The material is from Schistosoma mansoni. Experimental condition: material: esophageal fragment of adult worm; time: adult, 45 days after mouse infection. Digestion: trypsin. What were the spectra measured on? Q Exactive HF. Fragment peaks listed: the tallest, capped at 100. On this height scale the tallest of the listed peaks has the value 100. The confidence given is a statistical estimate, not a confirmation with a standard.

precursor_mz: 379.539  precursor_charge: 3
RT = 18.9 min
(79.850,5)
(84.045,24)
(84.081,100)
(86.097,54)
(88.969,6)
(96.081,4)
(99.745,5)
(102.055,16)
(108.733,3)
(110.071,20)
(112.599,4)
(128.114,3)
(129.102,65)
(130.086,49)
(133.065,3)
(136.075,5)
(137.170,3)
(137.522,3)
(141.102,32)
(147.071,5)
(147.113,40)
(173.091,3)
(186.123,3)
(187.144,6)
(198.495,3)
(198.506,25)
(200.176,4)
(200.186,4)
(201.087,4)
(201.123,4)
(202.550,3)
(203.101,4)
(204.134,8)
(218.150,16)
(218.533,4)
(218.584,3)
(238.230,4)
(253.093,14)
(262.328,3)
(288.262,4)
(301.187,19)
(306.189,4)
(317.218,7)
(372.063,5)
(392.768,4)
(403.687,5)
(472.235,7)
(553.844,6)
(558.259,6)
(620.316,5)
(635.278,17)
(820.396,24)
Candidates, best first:
- (cam)-KRYDAEVAK (confidence 65%)
- K(cam)RYDAEVAK (confidence 15%)
Measured neutral mass: 1135.595 Da
Explained peaks for the first candidate: [(84.08, "K-NH3 immonium"), (129.10, "y(1)-H2O"), (130.09, "y(1)-NH3"), (147.11, "y(1)"), (820.40, "b(6)"), (84.05, "E-H2O immonium"), (102.06, "E immonium"), (218.15, "y(2)"), (317.22, "y(3)"), (620.32, "b(4)"), (136.08, "Y immonium"), (201.12, "y(2)-NH3"), (186.12, "b(1)")]